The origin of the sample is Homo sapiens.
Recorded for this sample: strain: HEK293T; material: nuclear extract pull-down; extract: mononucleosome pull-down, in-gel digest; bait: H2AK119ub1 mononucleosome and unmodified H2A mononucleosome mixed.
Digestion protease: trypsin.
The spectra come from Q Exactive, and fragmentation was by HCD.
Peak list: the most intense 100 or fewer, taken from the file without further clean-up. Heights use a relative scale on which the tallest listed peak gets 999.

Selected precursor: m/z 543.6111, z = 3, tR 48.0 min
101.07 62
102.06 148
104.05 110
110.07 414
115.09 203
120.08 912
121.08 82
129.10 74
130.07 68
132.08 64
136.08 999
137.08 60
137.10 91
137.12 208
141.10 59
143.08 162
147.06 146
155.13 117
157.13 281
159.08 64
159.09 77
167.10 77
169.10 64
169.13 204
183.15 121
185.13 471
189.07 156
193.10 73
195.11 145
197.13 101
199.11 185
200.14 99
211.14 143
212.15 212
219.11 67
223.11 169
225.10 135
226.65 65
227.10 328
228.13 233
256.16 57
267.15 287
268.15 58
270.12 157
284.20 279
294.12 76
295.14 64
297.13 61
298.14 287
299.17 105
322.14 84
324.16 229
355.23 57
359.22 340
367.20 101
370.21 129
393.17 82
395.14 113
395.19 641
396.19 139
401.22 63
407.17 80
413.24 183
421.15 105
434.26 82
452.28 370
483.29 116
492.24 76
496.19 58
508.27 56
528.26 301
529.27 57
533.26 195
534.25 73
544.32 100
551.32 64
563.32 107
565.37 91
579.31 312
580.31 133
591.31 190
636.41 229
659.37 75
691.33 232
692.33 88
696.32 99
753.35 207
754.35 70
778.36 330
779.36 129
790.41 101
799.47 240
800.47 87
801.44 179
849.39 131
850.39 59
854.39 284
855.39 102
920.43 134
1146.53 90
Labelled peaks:
immonium E: 102.06
a2: 115.09
immonium Y: 136.08
immonium Y iso1: 137.08
b2: 143.08
y1: 185.13
b3: 256.16
y2: 284.20
internal-PEA: 298.14
internal-ALN: 299.17
b4: 370.21
y3: 413.24
b5: 483.29
y4: 528.26
y4 iso1: 529.27
b6-17: 563.32
y5: 691.33
y5 iso1: 692.33
y6: 778.36
y6 iso1: 779.36
y7: 849.39
y7 iso1: 850.39
y8: 920.43
y10: 1146.53
Candidate: AALNLPEAASYDEVR[Label:13C(6)15N(4)] 99%
Mods: a heavy SILAC label on R15 | Calculated mass: 1627.8081 Da | Precursor mass error: +2.1 ppm | Matched intensity: 29% | Cleavages seen: 12 of 14 | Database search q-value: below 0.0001 | Observed mass: 1627.811 Da